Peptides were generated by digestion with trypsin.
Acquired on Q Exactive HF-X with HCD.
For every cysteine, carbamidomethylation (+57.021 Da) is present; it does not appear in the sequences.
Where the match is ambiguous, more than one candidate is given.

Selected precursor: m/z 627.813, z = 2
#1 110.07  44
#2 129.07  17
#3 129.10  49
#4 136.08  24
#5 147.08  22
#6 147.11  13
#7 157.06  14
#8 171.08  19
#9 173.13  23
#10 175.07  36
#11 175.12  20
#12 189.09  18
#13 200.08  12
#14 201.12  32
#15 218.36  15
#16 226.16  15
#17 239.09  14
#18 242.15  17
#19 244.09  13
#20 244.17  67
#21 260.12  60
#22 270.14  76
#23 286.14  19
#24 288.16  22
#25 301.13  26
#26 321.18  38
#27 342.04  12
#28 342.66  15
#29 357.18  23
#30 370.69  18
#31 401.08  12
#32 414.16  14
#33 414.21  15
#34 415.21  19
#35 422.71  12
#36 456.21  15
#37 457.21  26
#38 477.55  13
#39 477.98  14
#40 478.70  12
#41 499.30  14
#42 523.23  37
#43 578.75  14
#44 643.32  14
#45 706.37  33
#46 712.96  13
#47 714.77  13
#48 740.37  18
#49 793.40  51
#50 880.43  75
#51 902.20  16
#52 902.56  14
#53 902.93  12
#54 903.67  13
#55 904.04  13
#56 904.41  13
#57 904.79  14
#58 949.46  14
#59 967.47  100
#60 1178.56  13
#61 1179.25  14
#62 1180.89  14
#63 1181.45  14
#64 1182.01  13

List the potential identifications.
1. SSLSSSSANISSK: 99%

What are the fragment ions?
y1+ 147.11, y3+ 321.18, y7+ 706.37, y8+ 793.40, y9+ 880.43, y10+ 967.47, b2+ 175.07, b3+ 288.16, y1-H2O+ 129.10, y10-H2O+ 949.46, b2-H2O+ 157.06, b3-H2O+ 270.14, b4-H2O+ 357.18, a2+ 147.08

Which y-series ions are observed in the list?
y1, y3, y7, y8, y9 and y10.

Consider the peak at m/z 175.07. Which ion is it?
The identity of the m/z 175.07 peak is b2+: the first 2 residues (SS), charge 1+.